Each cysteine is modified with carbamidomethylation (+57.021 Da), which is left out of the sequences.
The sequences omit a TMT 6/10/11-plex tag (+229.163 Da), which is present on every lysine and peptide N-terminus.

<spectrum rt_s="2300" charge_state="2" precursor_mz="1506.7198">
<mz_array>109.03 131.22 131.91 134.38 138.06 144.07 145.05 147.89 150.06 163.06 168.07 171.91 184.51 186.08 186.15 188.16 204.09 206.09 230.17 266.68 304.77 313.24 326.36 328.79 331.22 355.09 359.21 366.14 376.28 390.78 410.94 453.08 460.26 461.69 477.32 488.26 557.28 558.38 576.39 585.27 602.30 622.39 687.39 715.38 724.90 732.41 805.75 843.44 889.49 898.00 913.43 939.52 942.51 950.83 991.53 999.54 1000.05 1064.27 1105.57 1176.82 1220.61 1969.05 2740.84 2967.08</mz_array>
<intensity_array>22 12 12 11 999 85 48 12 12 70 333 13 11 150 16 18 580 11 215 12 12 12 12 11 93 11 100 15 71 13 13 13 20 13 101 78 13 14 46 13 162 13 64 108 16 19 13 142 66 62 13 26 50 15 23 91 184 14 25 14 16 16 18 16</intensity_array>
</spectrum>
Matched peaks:
m/z 138.06: ox HexNAc fragment
m/z 144.07: ox HexNAc fragment
m/z 168.07: ox HexNAc-2H2O
m/z 186.08: ox HexNAc-H2O
m/z 204.09: ox HexNAc
m/z 230.17: cleaved tag
m/z 331.22: a1
m/z 359.21: b1
m/z 366.14: ox HexHexNAc
m/z 376.28: y1
m/z 460.26: a2
m/z 477.32: y2
m/z 488.26: b2
m/z 558.38: y3-H2O
m/z 576.39: y3
m/z 585.27: b3-NH3
m/z 602.30: b3
m/z 687.39: a4
m/z 715.38: b4
m/z 843.44: b5
m/z 898.00: Y0^2
m/z 942.51: b6
m/z 999.54: Y1^2
m/z 1000.05: Y1^2 isotope
m/z 1105.57: b7
Candidate peptides: {"EENLQVYN(+1216.42)VTK at M+1": 0.90}
Mods: an N-glycan of composition HexNAc2Hex5 on N8
Share of listed intensity explained: 84%
Species: Mus musculus
Precursor neutral mass: 3011.425 Da (M+1 peak)

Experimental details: Source species: Mus musculus. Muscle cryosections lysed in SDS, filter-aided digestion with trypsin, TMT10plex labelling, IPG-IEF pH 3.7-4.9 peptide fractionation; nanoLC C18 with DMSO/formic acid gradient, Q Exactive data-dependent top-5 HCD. Sample details: strain: C57BL/6 background; material: tibialis anterior muscle; health: mixed: healthy and Duchenne muscular dystrophy models; time: 80 weeks of age; multiplexed genotypes: wild type, mdx, mdx52 (3 mice each); fraction: IEF fraction 46. The digesting enzyme was trypsin. For these measurements the instrument was Q Exactive and fragmentation was done by HCD.